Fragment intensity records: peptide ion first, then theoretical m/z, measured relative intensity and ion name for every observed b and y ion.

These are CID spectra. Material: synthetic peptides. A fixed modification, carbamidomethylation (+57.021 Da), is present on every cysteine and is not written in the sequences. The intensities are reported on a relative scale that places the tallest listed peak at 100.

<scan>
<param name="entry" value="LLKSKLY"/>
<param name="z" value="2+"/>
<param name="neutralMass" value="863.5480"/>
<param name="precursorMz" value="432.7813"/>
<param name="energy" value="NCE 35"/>
<m_z>182.081 227.175 295.165 319.697 342.244 355.270 376.239 423.260 442.302 510.292 570.397 638.387 683.481 751.471</m_z>
<i>17 17 8 28 9 2 28 19 3 28 11 100 20 10</i>
<assignment>"y1" "b2" "y2" "y5++" "b6++" "b3" "y6++" "y3" "b4" "y4" "b5" "y5" "b6" "y6"</assignment>
</scan>

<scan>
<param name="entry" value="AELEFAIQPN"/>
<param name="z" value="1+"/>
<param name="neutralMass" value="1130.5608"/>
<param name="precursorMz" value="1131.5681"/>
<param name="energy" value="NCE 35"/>
<m_z>358.172 443.214 471.256 590.282 661.319 689.362 774.403 902.462 931.488 999.515</m_z>
<i>3 1 1 4 18 3 54 100 2 3</i>
<assignment>"y3" "b4" "y4" "b5" "b6" "y6" "b7" "b8" "y8" "b9"</assignment>
</scan>

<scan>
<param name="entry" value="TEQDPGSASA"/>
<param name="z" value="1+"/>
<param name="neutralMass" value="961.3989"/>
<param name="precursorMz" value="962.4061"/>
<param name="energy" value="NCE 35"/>
<m_z>489.230 604.257 628.257 715.289 732.316 786.326 873.358</m_z>
<i>67 10 2 24 8 100 42</i>
<assignment>"y6" "y7" "b6" "b7" "y8" "b8" "b9"</assignment>
</scan>

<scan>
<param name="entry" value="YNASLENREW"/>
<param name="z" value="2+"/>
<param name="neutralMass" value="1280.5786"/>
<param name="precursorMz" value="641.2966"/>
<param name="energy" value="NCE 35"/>
<m_z>205.097 278.114 334.140 349.151 423.709 436.183 467.225 474.730 490.241 502.743 539.252 549.267 559.765 604.284 678.309 733.326 792.352 846.410 933.442 948.453 1004.480 1077.496 1118.522</m_z>
<i>17 65 6 29 4 9 3 6 20 7 49 20 9 58 12 100 4 53 80 22 76 55 3</i>
<assignment>"y1" "b2" "y2" "b3" "y6++" "b4" "y7++" "b8++" "y3" "y8++" "b9++" "b5" "y9++" "y4" "b6" "y5" "b7" "y6" "y7" "b8" "y8" "b9" "y9"</assignment>
</scan>

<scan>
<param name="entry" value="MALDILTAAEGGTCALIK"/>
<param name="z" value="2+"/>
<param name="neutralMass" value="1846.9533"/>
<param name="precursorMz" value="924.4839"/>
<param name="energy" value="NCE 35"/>
<m_z>260.197 316.169 373.281 431.196 444.318 510.263 544.280 545.782 596.306 604.349 652.848 657.364 705.396 709.390 758.412 762.418 766.903 819.439 823.445 829.449 858.964 900.486 948.482 1019.519 1029.529 1086.550 1090.556 1143.571 1191.604 1244.619 1304.688 1404.650 1417.772 1475.687 1532.799 1588.771 1645.883 1701.855</m_z>
<i>2 2 14 11 10 7 10 2 2 17 3 25 21 5 17 47 9 100 17 47 7 35 64 91 50 27 45 24 62 5 35 5 8 14 2 24 4 35</i>
<assignment>"y2" "b3" "y3" "b4" "y4" "y10++" "b5" "y11++" "y12++" "y5" "y13++" "b6" "y6" "y14++" "b7" "y7" "y15++" "y8" "y16++" "b8" "y17++" "b9" "y9" "y10" "b10" "b11" "y11" "b12" "y12" "b13" "y13" "b14" "y14" "b15" "y15" "b16" "y16" "b17"</assignment>
</scan>

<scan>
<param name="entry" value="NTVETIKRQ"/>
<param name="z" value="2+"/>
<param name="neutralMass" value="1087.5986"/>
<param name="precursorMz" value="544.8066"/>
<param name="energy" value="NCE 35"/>
<m_z>216.098 315.166 323.206 387.727 393.721 431.272 437.261 444.209 471.772 487.785 645.404 774.447 873.515 974.563</m_z>
<i>21 12 8 4 2 19 100 13 3 87 65 100 49 2</i>
<assignment>"b2" "b3" "y5++" "y6++" "b7++" "y3" "y7++" "b4" "b8++" "y8++" "y5" "y6" "y7" "y8"</assignment>
</scan>

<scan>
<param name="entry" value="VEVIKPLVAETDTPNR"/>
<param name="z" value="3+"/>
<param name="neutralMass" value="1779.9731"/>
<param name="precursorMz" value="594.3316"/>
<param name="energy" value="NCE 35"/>
<m_z>229.118 289.162 328.187 333.713 352.172 386.215 390.255 416.693 439.789 441.271 452.212 475.308 487.262 501.746 539.829 558.288 569.366 602.289 606.815 647.866 666.419 670.862 698.390 703.337 727.404 746.917 776.938 779.503 803.938 832.380 878.571 903.417 949.608 1078.651</m_z>
<i>2 2 2 11 2 58 11 11 82 4 20 78 44 11 64 7 58 49 13 42 4 4 100 47 4 4 11 64 9 24 71 16 22 7</i>
<assignment>"b2" "y2" "b3" "b6++" "y6++" "y3" "b7++" "y7++" "b8++" "b4" "y8++" "b9++" "y4" "y9++" "b10++" "y10++" "b5" "y5" "y11++" "b12++" "b6" "y12++" "b13++" "y6" "y13++" "b14++" "y14++" "b7" "b15++" "y7" "b8" "y8" "b9" "b10"</assignment>
</scan>

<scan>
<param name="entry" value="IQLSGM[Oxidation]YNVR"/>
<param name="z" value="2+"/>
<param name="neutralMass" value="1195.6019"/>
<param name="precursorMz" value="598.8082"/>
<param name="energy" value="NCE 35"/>
<m_z>175.119 242.150 274.187 355.234 388.230 421.695 442.266 478.237 499.287 542.266 551.294 646.323 698.329 755.350 809.386 842.383 955.467 1022.498</m_z>
<i>1 43 2 18 4 1 6 11 1 17 7 3 3 22 2 54 100 3</i>
<assignment>"y1" "b2" "y2" "b3" "y3" "y7++" "b4" "y8++" "b5" "y9++" "y4" "b6" "y5" "y6" "b7" "y7" "y8" "b9"</assignment>
</scan>

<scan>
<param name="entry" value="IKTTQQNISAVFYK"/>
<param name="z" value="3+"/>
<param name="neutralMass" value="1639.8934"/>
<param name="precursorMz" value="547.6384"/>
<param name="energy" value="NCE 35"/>
<m_z>242.186 310.176 350.703 357.695 407.725 414.237 444.282 457.245 464.267 471.258 507.783 535.287 556.313 572.340 592.835 599.317 627.350 666.370 700.399 714.382 747.901 764.412 814.442 827.466 927.526 941.509</m_z>
<i>5 2 3 4 13 3 3 6 64 2 12 6 8 3 3 4 19 2 23 100 3 7 10 5 2 2</i>
<assignment>"b2" "y2" "b6++" "y6++" "b7++" "y7++" "b4" "y3" "b8++" "y8++" "b9++" "y9++" "y4" "b5" "b11++" "y10++" "y5" "b12++" "b6" "y6" "b13++" "y13++" "b7" "y7" "b8" "y8"</assignment>
</scan>

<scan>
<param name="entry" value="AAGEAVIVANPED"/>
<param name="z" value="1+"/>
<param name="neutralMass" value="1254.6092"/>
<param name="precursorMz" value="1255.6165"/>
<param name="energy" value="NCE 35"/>
<m_z>400.183 499.251 612.335 644.289 711.404 757.373 782.441 856.441 896.484 927.478 993.536 1113.542 1122.579 1184.579</m_z>
<i>1 7 17 8 41 13 37 2 100 4 6 4 18 3</i>
<assignment>"b5" "b6" "b7" "y6" "b8" "y7" "b9" "y8" "b10" "y9" "b11" "y11" "b12" "y12"</assignment>
</scan>

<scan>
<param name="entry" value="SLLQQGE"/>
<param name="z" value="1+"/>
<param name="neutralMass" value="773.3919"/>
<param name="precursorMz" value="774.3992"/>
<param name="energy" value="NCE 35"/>
<m_z>314.207 333.140 442.266 461.199 570.325 574.283 627.346</m_z>
<i>12 26 30 32 100 58 42</i>
<assignment>"b3" "y3" "b4" "y4" "b5" "y5" "b6"</assignment>
</scan>

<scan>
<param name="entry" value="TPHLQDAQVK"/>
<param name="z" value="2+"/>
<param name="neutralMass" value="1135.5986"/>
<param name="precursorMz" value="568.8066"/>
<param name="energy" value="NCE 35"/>
<m_z>445.277 469.756 518.283 560.304 688.362 692.336 801.446</m_z>
<i>3 100 2 10 3 1 2</i>
<assignment>"y4" "y8++" "y9++" "y5" "y6" "b6" "y7"</assignment>
</scan>

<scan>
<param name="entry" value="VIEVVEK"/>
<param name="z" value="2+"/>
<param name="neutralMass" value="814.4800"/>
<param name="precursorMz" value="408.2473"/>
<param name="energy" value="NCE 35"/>
<m_z>147.113 213.160 342.202 375.224 441.271 474.292 603.335 669.382 716.419</m_z>
<i>2 28 3 2 1 7 100 2 6</i>
<assignment>"y1" "b2" "b3" "y3" "b4" "y4" "y5" "b6" "y6"</assignment>
</scan>